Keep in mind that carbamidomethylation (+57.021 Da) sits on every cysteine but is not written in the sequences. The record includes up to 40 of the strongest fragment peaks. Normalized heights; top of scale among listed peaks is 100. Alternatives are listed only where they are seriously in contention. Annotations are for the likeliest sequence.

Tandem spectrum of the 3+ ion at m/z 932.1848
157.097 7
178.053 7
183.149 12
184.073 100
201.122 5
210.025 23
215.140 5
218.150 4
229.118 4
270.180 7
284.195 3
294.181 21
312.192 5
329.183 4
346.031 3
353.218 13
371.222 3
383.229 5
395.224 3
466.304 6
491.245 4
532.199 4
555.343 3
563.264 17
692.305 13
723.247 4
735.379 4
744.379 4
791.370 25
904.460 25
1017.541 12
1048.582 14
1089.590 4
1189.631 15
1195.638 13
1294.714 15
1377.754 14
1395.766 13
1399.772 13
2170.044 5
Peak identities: 157.097: b1+, 201.122: y2-NH3+, 215.140: internal LT, 218.150: y2+, 229.118: internal VE, 270.180: b2+, 284.195: internal LAV, 294.181: internal TPL-H2O, 312.192: internal TPL, 329.183: y3-H2O+, 353.218: b3-H2O+, 371.222: b3+, 383.229: internal PLTA, 466.304: b4-H2O+, 555.343: b5+, 563.264: y5+, 692.305: y6+, 791.370: y7+, 904.460: y8+, 1017.541: y9+, 1048.582: b9+, 1189.631: y11+, 1195.638: b10+, 1294.714: b11+, 1377.754: b12-H2O+, 1395.766: b12+, 1399.772: y13+
Top hit: (+43.01)-ILTLAVEHQFVTPLTALLVESEEAK - moderate, 80%

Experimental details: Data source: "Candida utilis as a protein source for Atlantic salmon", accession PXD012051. Material from Salmo salar was analysed. Cleavage enzyme: trypsin. The instrument in this experiment was Q Exactive.